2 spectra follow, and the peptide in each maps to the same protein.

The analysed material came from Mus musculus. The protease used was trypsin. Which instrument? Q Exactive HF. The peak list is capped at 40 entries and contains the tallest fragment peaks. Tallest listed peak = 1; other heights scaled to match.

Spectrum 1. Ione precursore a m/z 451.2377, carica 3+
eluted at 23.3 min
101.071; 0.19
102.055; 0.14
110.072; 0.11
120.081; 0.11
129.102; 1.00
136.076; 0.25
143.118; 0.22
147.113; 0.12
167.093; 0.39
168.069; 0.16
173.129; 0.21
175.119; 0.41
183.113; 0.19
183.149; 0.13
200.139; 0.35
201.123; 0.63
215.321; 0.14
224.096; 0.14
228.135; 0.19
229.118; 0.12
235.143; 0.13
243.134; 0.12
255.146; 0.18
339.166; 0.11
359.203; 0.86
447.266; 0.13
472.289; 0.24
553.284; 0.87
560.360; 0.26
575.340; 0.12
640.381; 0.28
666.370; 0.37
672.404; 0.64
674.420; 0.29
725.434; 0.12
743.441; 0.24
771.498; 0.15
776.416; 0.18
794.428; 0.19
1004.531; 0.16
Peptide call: ESLEVQIH(cam)PSR (0.90)
Peak labels: 175.119 = y1, 359.203 = y3, 553.284 = y4, 666.370 = y5, 794.428 = y6, 776.416 = y6-H2O, 1004.531 = y8-H2O, 102.055 = a1, 101.071 = imm. Q, 110.072 = imm. H

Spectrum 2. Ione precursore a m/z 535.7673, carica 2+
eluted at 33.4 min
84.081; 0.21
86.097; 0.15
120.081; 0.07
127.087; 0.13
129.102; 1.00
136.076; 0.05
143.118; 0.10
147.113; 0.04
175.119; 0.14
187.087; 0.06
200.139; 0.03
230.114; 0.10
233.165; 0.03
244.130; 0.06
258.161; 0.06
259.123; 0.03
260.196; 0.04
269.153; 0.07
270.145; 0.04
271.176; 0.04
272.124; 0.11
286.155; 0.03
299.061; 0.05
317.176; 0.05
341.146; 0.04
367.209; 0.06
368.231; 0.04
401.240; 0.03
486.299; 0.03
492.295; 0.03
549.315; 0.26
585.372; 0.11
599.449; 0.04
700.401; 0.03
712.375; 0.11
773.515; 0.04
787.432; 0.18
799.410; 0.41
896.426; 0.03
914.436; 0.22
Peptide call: (cam)-VDSYGGFLR (0.85)
Peak labels: 175.119 = y1, 492.295 = y4, 549.315 = y5, 712.375 = y6, 799.410 = y7, 914.436 = y8, 272.124 = b2, 271.176 = y2-NH3, 341.146 = b3-H2O, 129.102 = a1, 244.130 = a2, 86.097 = imm. L/I, 120.081 = imm. F, 136.076 = imm. Y

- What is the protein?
  Basement membrane-specific heparan sulfate proteoglycan core protein (Hspg2, Q05793).